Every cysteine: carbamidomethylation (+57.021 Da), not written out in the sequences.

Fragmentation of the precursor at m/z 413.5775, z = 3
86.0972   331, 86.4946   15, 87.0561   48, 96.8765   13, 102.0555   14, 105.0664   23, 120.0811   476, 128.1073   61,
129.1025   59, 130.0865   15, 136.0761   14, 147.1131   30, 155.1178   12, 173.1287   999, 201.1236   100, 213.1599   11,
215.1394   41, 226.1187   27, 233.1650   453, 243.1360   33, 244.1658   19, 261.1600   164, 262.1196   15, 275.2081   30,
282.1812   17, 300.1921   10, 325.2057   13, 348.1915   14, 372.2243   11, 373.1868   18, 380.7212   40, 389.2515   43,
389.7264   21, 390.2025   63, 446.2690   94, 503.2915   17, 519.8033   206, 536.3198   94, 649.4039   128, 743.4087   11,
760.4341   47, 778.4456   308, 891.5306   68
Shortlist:
- SIFLELFNKK (confidence 99%)
Molecular formula: C60H95N13O15; Precursor mass error: +2.9 ppm; Share of listed intensity explained: 94%; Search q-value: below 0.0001; Stretches of unproven order: S1-I2
Annotation: 86.0972 [immonium L/I] | 87.0561 [immonium N] | 102.0555 [immonium E] | 120.0811 [immonium F] | 129.1025 [y1-18] | 130.0865 [y1-17] | 147.1131 [y1] | 173.1287 [a2] | 201.1236 [b2] | 215.1394 [int. LE-28] | 233.1650 [int. IF-28] | 243.1360 [int. LE] | 261.1600 [int. IF] | 262.1196 [int. FN] | 275.2081 [y2] | 325.2057 [y5(2+)] | 348.1915 [b3] | 372.2243 [y3-17] | 380.7212 [y6-18(2+)] | 389.2515 [y3] | 389.7264 [y6(2+)] | 390.2025 [int. FLE] | 446.2690 [y7(2+)] | 519.8033 [y8(2+)] | 536.3198 [y4] | 649.4039 [y5] | 760.4341 [y6-18] | 778.4456 [y6] | 891.5306 [y7]

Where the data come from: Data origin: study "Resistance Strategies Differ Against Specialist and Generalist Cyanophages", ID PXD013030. The sample: organism: Synechococcus; treatment: cyanophage infection. Peptides were generated by digestion with trypsin. Spectra from Q Exactive, fragmentation method HCD.